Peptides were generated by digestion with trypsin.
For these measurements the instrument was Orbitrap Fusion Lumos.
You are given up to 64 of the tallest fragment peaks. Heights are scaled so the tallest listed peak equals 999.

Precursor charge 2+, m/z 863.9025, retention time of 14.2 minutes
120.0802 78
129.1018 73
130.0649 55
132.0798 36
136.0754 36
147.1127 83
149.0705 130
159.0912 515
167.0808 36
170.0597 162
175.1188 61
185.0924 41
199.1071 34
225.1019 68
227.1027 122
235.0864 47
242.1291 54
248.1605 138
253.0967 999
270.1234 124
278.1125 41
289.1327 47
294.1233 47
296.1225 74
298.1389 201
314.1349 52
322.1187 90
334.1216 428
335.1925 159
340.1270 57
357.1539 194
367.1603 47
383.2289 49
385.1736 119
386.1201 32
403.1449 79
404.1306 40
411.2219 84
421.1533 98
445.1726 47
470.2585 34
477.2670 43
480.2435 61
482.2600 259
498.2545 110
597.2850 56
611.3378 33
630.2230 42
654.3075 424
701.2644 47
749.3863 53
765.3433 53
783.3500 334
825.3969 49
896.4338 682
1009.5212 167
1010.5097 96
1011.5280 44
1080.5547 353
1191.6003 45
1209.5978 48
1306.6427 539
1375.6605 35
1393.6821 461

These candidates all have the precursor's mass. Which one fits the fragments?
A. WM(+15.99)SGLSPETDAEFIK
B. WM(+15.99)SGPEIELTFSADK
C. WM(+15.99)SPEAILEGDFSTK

Choice C, WM(+15.99)SPEAILEGDFSTK. Matched ions (b and y): 5 for A, 5 for B and 15 for C.

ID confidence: 0.99
Ions assigned:
120.08	F immonium
129.10	y1-H2O
147.11	y1
159.09	W immonium
167.08	int. SP-H2O
185.09	int. SP
199.11	int. PE-CO
227.10	int. PE
248.16	y2
270.12	b2-CH4SO
296.12	int. SPE-H2O
298.14	int. PEA
314.13	int. SPE
334.12	b2
335.19	y3
357.15	b3-CH4SO
385.17	int. SPEA
403.14	b3-H2O
411.22	int. PEAI
421.15	b3
482.26	y4
597.29	y5
654.31	y6
765.34	y7-H2O
783.35	y7
896.43	y8
1009.52	y9
1080.55	y10
1209.60	y11
1306.64	y12
1375.66	y13-H2O
1393.68	y13